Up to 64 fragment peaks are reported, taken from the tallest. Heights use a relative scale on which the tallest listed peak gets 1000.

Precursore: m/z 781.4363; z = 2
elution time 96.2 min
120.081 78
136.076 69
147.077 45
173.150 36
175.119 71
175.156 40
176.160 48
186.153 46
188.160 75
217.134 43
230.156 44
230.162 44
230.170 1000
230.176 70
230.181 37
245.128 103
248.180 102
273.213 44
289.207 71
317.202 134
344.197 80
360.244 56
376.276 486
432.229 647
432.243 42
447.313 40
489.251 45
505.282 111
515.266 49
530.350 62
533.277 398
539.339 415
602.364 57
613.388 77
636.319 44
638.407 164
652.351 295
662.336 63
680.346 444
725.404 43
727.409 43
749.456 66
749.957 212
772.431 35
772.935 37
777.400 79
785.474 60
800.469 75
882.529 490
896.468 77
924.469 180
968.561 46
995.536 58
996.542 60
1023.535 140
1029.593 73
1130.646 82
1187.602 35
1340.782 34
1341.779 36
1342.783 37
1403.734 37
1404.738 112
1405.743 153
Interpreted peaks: 230.17: tag ion, 432.23: b2, 882.53: y5, 376.28: y1, 680.35: b4, 539.34: y2, 533.28: b3, 652.35: a4, 924.47: b6, 638.41: y3, 1023.54: b7, 317.20: b1, 505.28: a3, 245.13: FP internal, 1130.65: y7, 344.20: PFV internal, 777.40: b5, 120.08: Imm-F, 896.47: a6, 1029.59: y6, 289.21: a1, 136.08: Imm-Y, 662.34: b4-H2O, 785.47: y4, 996.54: a7+i, 995.54: a7, 515.27: b3-H2O, 217.13: FP-CO internal, 772.94: precursor-H2O^2+i, 772.43: precursor-H2O^2
Best match: [+229.1629]-SDTFPFVYK[+229.1629]
Probability: 0.99
Alternative assignments: -
Elemental formula: C70[13C]8H114N12[15N]2O19 | Theoretical neutral mass: 1560.8594 Da | Intensity explained: 75% | Cleavages seen: 8 of 8 | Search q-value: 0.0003 | Source protein: NADH dehydrogenase [ubiquinone] 1 beta subcomplex subunit 7 (ND-B18, Q9VXZ0) | Neutral mass: 1560.858 Da | Order taken from the database: none

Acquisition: Organism(s): Drosophila melanogaster. Recorded for this sample: run type: fraction series; strain: w1118; material: thorax (skeletal muscle), male; mixed conditions: age 1 week and 8 weeks; fraction: 3. Digestion enzyme: trypsin. Acquired on Orbitrap Fusion with HCD.